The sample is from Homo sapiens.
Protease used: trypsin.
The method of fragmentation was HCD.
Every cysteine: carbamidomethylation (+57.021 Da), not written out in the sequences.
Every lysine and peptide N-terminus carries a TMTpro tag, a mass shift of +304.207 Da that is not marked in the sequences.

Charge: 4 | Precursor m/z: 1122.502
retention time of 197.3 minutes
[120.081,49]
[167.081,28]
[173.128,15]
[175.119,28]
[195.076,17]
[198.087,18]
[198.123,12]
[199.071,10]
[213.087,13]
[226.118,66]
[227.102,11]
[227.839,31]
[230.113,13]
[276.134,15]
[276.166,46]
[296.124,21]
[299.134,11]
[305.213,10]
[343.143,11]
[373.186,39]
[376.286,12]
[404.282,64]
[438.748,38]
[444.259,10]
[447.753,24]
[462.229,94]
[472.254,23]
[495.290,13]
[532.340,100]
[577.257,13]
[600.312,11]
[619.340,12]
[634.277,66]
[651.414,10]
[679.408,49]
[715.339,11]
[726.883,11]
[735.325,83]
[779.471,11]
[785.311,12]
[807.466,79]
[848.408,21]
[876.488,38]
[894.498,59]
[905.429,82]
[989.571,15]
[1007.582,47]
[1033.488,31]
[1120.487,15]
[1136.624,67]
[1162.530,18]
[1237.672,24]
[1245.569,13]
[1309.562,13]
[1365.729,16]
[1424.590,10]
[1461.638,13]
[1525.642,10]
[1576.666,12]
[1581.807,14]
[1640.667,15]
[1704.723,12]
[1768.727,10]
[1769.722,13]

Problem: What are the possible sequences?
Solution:
- VQFQSLETQSECLS[Phospho]PEPQFVQDTDM[Oxidation]EQGLTGDGETR | 98%

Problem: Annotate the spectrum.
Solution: 120.081: imm. F; 175.119: y1; 198.123: internal PQ-CO; 226.118: internal PQ; 227.102: internal PE; 230.113: internal TQ; 276.134: internal QF; 276.166: y2; 305.213: tag ion; 373.186: internal PQF; 376.286: a1; 404.282: b1; 462.229: y4; 472.254: internal PQFV; 532.340: b2; 577.257: y5; 600.312: internal PQFVQ; 634.277: y6; 651.414: a3; 679.408: b3; 715.339: internal PQFVQD; 735.325: y7; 779.471: a4; 807.466: b4; 848.408: y8; 876.488: b5-H2O; 894.498: b5; 905.429: y9; 989.571: b6-H2O; 1007.582: b6; 1033.488: y10; 1120.487: y20^2; 1136.624: b7; 1162.530: y11; 1237.672: b8; 1245.569: y12-CH4SO; 1309.562: y12; 1365.729: b9; 1424.590: y13; 1461.638: y14-CH4SO; 1525.642: y14; 1576.666: y28-H3PO4^2; 1581.807: b11; 1640.667: y15; 1704.723: y16-CH4SO; 1768.727: y16; 1769.722: y16 isotope

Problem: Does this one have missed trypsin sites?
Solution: No.

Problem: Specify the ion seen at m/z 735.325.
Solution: m/z 735.325, ion y7, the last 7 residues (TGDGETR), charge 1+.

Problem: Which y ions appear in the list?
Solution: y1, y2, y4, y5, y6, y7, y8, y9, y10, y11, y12, y13, y14, y15, y16 and y20.